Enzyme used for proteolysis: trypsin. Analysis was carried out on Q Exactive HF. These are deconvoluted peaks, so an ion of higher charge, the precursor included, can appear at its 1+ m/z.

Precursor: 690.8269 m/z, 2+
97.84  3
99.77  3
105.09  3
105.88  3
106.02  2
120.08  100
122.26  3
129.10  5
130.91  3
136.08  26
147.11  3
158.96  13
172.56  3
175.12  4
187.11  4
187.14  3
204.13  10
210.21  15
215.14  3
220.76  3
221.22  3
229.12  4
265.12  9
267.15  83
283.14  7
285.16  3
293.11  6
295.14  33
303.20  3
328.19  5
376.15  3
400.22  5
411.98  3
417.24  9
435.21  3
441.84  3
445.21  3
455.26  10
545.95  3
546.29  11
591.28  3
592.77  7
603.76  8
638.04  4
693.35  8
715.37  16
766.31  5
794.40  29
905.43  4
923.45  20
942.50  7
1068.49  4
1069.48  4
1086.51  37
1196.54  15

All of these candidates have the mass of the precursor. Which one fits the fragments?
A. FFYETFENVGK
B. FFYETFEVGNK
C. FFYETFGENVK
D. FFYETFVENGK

A
The b and y ion matches total 10 for A, 8 for B, 7 for C and 8 for D.

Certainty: very high
Annotated peaks: F immonium at 120.08; y1-H2O at 129.10; Y immonium at 136.08; y1 at 147.11; y2-NH3 at 187.11; y2 at 204.13; int(YE-CO) at 265.12; a2 at 267.15; int(YE) at 293.11; b2 at 295.14; y3 at 303.20; y4-NH3 at 400.22; y4 at 417.24; y5 at 546.29; y6 at 693.35; y7 at 794.40; y8-H2O at 905.43; y8 at 923.45; y9-H2O at 1068.49; y9-NH3 at 1069.48; y9 at 1086.51